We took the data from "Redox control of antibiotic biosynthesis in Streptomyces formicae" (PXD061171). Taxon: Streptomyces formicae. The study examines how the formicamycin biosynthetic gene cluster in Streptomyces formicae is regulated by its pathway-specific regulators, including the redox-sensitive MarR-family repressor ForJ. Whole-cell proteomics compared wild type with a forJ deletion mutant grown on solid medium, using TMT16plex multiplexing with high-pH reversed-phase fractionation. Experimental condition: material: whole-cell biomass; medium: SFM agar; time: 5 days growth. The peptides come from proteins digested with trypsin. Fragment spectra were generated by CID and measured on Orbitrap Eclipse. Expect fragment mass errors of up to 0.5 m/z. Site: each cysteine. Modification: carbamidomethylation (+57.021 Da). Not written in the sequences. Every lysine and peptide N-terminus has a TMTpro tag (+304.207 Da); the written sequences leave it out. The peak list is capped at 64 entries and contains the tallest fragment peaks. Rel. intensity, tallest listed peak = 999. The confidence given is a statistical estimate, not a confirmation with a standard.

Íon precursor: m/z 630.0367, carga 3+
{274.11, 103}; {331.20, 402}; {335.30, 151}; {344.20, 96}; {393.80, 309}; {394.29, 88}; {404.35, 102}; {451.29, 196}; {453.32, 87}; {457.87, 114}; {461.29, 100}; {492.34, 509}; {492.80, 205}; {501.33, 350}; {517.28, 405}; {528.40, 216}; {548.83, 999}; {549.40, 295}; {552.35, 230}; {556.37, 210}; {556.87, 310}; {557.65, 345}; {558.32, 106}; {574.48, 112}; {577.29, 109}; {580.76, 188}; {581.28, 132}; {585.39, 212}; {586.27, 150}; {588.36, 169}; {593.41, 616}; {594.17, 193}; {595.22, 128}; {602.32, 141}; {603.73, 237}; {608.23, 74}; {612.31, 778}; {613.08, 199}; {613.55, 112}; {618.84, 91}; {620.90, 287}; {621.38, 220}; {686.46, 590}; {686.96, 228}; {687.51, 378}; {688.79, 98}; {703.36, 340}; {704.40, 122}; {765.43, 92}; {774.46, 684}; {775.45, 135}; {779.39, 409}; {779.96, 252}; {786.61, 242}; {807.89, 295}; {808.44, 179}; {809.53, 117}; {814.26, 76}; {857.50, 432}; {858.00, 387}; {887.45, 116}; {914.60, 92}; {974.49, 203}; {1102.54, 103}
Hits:
  GLVLVQSLADAWGVR (0.99)
Modifications: only the fixed ones
Theoretical neutral mass: 1887.0903 Da
Precursor error: -1.1 ppm
Matched intensity: 51%
Protein's organism: Streptomyces formicae
Neutral mass: 1887.088 Da
Assigned peaks: 274.11 y2 | 331.20 y3 | 492.34 b7-H2O++ | 501.33 b7++ | 517.28 y4 | 548.83 b8-H2O++ | 556.37 b3-H2O | 557.65 b8++ | 574.48 b3 | 588.36 y5 | 593.41 b9++ | 686.46 b11++ | 703.36 y6 | 704.40 y6 iso1 | 774.46 y7 | 775.45 y7 iso1 | 779.39 b12++ | 786.61 b5 | 807.89 b13++ | 857.50 b14++ | 887.45 y8 | 914.60 b6 | 974.49 y9 | 1102.54 y10